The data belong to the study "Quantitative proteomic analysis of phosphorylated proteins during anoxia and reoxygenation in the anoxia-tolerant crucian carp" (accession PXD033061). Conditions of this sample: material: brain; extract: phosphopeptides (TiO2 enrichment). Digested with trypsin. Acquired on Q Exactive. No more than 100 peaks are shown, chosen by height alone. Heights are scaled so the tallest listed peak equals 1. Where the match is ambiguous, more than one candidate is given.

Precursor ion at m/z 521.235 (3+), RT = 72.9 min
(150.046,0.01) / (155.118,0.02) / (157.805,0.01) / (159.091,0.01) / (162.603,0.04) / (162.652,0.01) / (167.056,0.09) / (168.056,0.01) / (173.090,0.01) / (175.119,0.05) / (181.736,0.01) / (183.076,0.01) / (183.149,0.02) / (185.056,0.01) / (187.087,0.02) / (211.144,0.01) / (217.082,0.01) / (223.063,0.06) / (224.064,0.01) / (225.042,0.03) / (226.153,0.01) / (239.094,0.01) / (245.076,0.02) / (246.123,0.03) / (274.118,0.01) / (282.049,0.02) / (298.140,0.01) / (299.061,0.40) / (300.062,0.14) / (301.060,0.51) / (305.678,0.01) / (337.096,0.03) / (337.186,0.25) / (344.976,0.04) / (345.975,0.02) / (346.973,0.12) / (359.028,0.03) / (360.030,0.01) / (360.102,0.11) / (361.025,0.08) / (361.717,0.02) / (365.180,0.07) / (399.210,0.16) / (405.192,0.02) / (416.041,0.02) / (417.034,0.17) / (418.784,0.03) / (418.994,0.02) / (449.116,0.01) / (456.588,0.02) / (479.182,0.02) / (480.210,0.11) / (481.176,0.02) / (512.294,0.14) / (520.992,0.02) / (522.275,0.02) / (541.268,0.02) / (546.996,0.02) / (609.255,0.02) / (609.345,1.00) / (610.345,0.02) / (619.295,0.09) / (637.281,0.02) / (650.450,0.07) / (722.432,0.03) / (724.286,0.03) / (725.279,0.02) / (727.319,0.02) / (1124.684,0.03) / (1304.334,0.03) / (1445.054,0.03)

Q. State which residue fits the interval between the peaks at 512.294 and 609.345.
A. With a residue mass of 97.053, proline (P) matches the gap of 97.051.

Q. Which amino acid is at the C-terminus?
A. Arginine (R).

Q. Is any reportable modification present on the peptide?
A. Yes, specifically phosphorylation on S3.

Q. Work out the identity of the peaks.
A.
173.090: a2
175.119: y1
183.076: b2-H2O
360.102: DED internal
361.717: y6^2+
399.210: y3
512.294: y4
541.268: y9^2+
609.345: y5
610.345: y5 isotope
722.432: y6

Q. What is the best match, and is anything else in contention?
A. EAS(ph)LDEDIPLSHR - high

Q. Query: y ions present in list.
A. y1, y3, y4, y5, y6 and y9.

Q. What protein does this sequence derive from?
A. G protein-coupled receptor, class C, group 5, member Ba (gprc5ba, A0A6P6JUH7, Carassius auratus), residues 312 to 324.

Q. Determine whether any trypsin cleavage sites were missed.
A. Count: 0.